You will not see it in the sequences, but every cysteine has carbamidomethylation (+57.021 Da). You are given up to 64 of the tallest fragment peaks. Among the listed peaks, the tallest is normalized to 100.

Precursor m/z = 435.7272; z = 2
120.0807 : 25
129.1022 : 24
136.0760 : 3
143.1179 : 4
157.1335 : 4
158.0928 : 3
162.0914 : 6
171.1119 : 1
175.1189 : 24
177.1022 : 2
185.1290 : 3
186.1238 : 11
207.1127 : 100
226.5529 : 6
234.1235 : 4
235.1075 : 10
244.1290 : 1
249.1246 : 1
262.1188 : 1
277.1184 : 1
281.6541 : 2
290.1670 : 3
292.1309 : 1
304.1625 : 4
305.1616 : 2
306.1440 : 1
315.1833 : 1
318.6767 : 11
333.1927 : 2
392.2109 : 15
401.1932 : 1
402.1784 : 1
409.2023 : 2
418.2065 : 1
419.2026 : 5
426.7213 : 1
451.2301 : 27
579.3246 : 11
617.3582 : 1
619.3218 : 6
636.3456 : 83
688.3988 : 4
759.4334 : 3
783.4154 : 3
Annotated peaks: 175.1189 -> y1 +R, 304.1625 -> y2 +E, 451.2301 -> y3 +F, 579.3246 -> y4 +K, 290.1670 -> y4++, 636.3456 -> y5 +G, 318.6767 -> y5++, 783.4154 -> y6 +F, 392.2109 -> y6++, 235.1075 -> b2 +SF, 292.1309 -> b3 +G, 158.0928 -> y1-NH3, 281.6541 -> y4-NH3++, 619.3218 -> y5-NH3, 207.1127 -> a2, 426.7213 -> p-H2O++, 186.1238 -> GK internal, 249.1246 -> FE-CO internal, 277.1184 -> FE internal, 333.1927 -> FGK internal, 120.0807 -> imm F
Suggested sequence: SFGKFER - confident, 99%
Error: +0.3 ppm | Explained intensity: 80% | Protein: Molecular chaperone (Small heat shock protein) (Ferpe_0340, H9UAD8) | Location: 95-101 | Protein's organism: Fervidobacterium pennivorans | Order taken from the database: none

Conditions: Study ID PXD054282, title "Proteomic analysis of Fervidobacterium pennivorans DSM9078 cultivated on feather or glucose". The origin of the sample is Fervidobacterium pennivorans DSM 9078. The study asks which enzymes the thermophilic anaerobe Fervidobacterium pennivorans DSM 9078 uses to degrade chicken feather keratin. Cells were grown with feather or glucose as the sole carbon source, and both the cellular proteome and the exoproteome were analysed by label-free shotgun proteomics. The sample: strain: DSM 9078; genome: CP003260. Digestion enzyme: trypsin. Source instrument: Orbitrap Exploris 480.